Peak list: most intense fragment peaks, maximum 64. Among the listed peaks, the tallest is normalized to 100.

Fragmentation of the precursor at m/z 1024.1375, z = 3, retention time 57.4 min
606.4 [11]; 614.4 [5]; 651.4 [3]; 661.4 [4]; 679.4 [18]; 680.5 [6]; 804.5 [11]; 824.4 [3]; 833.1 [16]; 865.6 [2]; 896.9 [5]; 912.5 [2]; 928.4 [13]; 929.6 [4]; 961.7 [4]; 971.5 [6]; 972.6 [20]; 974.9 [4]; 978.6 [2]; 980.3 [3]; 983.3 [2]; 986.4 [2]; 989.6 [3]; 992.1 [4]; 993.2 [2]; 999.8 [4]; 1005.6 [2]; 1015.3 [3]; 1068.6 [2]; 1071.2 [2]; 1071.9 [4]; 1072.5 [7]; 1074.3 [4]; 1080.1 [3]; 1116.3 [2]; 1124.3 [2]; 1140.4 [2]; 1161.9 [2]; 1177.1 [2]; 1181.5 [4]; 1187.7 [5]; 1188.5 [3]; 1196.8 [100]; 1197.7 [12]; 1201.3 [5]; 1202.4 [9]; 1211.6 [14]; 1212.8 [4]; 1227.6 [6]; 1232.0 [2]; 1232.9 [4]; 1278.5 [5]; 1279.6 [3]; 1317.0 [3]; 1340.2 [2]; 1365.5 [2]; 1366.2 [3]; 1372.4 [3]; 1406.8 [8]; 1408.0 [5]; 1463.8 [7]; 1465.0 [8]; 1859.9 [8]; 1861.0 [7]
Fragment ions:
614.4  y6
928.4  y10
1211.6  y13 +PGE
606.4  y13^2
804.5  y17^2
833.1  y18^2 +G
896.9  y19^2 +Q
1196.8  y25^2
679.4  b8
1406.8  b15
1463.8  b16 +G
1859.9  b20
661.4  b8-H2O
651.4  a8
680.5  b8 isotope
929.6  y10 isotope
1212.8  y13 isotope
1408.0  b15 isotope
1861.0  b20 isotope
Leading candidate: GLP[+15.9949]GPP[+15.9949]GAP[+15.9949]GPQGFQGPP[+15.9949]GEPGEP[+15.9949]GGSGPMGPR (prob. 0.30); GLP[+15.9949]GPP[+15.9949]GAP[+15.9949]GPQGFQGPP[+15.9949]GEP[+15.9949]GEPGGSGPMGPR (prob. 0.10)
Observed mass: 3069.391 Da

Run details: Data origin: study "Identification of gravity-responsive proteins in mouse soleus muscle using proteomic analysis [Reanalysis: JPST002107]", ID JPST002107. This one is from Mus musculus. Proteomic study of mouse soleus muscle under altered gravity (spaceflight, hypergravity and hindlimb unloading) to find gravity-responsive proteins linked to muscle and bone loss. Muscles from male C57BL/6J mice were analysed against matched controls, and soluble and insoluble protein fractions appear to have been measured separately. Sample details: strain: C57BL/6J; material: soleus muscle; treatment: hypergravity. Proteins were subjected to digestion with trypsin. What were the spectra measured on? LTQ Orbitrap Elite. MS2 resolution: low (0.5 m/z tolerance).